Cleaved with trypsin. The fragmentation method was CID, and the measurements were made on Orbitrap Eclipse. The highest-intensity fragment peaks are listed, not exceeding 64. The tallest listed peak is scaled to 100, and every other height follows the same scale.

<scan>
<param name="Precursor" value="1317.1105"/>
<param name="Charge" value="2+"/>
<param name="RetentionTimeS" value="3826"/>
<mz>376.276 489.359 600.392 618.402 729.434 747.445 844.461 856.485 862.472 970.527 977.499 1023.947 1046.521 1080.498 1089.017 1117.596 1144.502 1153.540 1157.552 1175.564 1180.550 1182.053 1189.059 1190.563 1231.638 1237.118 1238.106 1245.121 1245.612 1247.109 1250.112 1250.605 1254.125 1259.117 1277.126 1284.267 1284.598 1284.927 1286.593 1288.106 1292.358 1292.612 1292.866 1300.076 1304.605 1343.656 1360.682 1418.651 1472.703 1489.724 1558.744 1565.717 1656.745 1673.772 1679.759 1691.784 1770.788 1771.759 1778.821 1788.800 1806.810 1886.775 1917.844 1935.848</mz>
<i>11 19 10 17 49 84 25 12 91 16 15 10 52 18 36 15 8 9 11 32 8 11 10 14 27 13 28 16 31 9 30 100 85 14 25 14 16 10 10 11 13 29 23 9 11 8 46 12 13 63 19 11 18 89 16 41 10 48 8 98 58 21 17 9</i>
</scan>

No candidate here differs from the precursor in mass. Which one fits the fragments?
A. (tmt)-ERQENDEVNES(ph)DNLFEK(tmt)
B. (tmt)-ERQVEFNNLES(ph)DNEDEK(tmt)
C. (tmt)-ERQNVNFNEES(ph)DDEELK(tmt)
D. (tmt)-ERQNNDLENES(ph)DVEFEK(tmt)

Answer: C

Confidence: confident
Fragment matches: 1788.80 -> b_13-H3PO4 | 862.47 -> y_5 | 1673.77 -> b_12-H3PO4 | 747.45 -> y_4 | 1489.72 -> b_10 | 1046.52 -> y_7-H3PO4 | 729.43 -> y_4-H2O | 1771.76 -> b_12 | 1360.68 -> b_9 | 1089.02 -> y_16-H3PO4++ | 1175.56 -> y_8-H3PO4 | 1231.64 -> b_8 | 844.46 -> y_5-H2O | 1886.78 -> b_13 | 489.36 -> y_2 | 1558.74 -> b_11-H3PO4 | 1917.84 -> b_14-H3PO4 | 618.40 -> y_3 | 1679.76 -> y_12-H3PO4 | 970.53 -> b_6 | 977.50 -> y_6 | 1117.60 -> b_7 | 1472.70 -> b_10-NH3 | 856.49 -> b_5 | 1418.65 -> y_10-H3PO4 | 1565.72 -> y_11-H3PO4 | 376.28 -> y_1 | 1304.61 -> y_9-H3PO4 | 600.39 -> y_3-H2O | 1023.95 -> b_15-H3PO4++ | 1144.50 -> y_7 | 1343.66 -> b_9-NH3 | 1778.82 -> y_13-H3PO4